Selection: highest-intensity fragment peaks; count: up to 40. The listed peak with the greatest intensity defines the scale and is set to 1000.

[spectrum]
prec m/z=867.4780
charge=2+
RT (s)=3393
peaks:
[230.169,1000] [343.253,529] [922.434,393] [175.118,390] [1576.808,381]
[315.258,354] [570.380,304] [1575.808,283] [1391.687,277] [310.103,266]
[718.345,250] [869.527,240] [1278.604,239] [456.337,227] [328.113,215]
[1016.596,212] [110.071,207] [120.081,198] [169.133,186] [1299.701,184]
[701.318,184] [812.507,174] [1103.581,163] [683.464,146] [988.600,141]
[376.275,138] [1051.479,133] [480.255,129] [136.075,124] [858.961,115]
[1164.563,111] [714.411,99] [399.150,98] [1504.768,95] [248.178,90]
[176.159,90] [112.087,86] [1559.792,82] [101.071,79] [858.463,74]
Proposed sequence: (+229.16)-LLNLEGFPSGSQSR
Confidence in the match: 90%
Error: +6.0 ppm | Explained intensity: 67% | Bond coverage: 8 of 13 | From protein: ATP-dependent RNA helicase SUPV3L1, mitochondrial (SUPV3L1, Q8IYB8) | Position in protein: 685-698 | Protein's organism: Homo sapiens | Measured neutral mass: 1732.941 Da | Stretches of unproven order: P8-S13
Assigned peaks:
* 101.071 = immonium Q
* 112.087 = immonium R-17
* 120.081 = immonium F
* 175.118 = y1
* 230.169 = intact tag
* 315.258 = a1
* 343.253 = b1
* 456.337 = b2
* 570.380 = b3
* 683.464 = b4
* 701.318 = y7-17
* 718.345 = y7
* 812.507 = b5
* 858.463 = prec-18^2
* 858.961 = prec-17^2
* 869.527 = b6
* 922.434 = y9
* 988.600 = a7
* 1016.596 = b7
* 1051.479 = y10
* 1164.563 = y11
* 1278.604 = y12
* 1391.687 = y13

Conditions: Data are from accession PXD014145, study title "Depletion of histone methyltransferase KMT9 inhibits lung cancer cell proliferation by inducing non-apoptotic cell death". The specimen is from Homo sapiens. The sample: strain: A549; material: cells; time: 3 days after transfection; medium: DMEM with 10% fetal calf serum; mixed conditions: siControl and siKMT9alpha knock-down, 4 replicates each. The proteins had been digested by trypsin. Fragmentation: HCD; instrument: Q Exactive.